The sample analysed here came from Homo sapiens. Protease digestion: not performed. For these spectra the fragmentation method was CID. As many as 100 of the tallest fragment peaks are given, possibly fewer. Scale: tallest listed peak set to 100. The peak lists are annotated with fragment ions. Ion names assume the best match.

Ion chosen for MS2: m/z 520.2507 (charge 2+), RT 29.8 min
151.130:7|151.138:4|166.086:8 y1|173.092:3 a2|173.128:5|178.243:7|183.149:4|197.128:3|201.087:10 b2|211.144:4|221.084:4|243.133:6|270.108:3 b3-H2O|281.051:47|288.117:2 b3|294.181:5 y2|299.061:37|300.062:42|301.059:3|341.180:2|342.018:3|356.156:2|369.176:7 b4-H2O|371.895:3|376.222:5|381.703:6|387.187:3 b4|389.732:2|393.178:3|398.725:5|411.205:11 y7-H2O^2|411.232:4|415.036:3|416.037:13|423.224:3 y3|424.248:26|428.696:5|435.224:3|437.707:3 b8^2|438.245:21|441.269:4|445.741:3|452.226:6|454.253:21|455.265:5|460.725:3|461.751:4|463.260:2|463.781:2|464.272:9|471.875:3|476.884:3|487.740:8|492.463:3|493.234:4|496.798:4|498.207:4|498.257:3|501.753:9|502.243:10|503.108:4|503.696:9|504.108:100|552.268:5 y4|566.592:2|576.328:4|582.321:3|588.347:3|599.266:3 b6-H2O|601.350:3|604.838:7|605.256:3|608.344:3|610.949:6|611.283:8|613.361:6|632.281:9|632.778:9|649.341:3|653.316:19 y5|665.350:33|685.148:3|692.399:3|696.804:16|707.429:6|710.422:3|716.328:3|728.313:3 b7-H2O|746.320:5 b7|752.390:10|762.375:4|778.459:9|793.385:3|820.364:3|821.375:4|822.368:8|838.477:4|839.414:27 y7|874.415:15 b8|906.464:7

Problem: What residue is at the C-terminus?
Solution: Phenylalanine (F)

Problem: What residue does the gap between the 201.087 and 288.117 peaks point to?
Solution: The observed gap, 87.030, agrees with the residue mass of serine (S), 87.032.

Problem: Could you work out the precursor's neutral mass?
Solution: With 1.00728 as the proton mass, (m/z − 1.00728) × 2 = 1038.487 Da.

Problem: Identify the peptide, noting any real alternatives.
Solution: AESVTEEKF
Reliability: 99%

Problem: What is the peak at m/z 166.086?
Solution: Ion y1 is the peak at m/z 166.086: the last residue (F), charge 1+.

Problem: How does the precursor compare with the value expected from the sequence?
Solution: Error -0.1 ppm vs. calculated m/z 520.2508.

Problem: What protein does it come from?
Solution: Signal transducer and activator of transcription 5A (STAT5A, P42229), residues 432 to 440; number of other genes with the same peptide: 1.